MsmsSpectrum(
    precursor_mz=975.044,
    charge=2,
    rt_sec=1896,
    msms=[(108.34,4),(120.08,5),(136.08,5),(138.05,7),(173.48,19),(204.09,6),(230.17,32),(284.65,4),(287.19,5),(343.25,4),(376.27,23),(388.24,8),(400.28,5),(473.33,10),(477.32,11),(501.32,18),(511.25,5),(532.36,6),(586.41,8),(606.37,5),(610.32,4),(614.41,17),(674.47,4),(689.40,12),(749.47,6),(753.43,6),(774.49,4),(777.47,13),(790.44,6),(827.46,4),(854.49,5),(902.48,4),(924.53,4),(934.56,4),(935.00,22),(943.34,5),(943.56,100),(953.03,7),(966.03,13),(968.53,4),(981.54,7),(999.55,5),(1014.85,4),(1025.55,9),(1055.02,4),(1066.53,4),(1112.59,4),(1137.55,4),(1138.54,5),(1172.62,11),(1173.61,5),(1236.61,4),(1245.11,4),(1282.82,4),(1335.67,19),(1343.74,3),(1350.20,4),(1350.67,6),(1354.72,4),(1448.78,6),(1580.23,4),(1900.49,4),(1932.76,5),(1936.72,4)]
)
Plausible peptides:
#1 (tmt)-GTIIYFGNTFETK(tmt) (confident, 99%)
Modifications: a TMT 6/10/11-plex tag on the N-terminus and a TMT 6/10/11-plex tag on K13
Explained intensity: 44%
Bonds covered: 12 of 12
Annotation: [(230.17, "whole tag"), (376.27, "y1"), (1335.67, "y9"), (501.32, "b3"), (614.41, "b4"), (966.03, "precursor-H2O^2+"), (777.47, "b5"), (477.32, "y2"), (1172.62, "y8"), (473.33, "a3"), (1025.55, "y7"), (388.24, "b2"), (586.41, "a4"), (1448.78, "y10"), (749.47, "a5"), (753.43, "y4"), (854.49, "y5"), (136.08, "immonium Y"), (287.19, "b1"), (120.08, "immonium F"), (606.37, "y3"), (924.53, "b6"), (968.53, "y6"), (1343.74, "b10")]

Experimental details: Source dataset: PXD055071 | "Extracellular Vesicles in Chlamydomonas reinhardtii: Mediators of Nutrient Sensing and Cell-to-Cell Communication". The sample originates from Chlamydomonas reinhardtii. Sample conditions: material: extracellular vesicles from culture medium. The protease used was trypsin. The mass spectrometer used was Orbitrap Fusion, with HCD as the fragmentation method.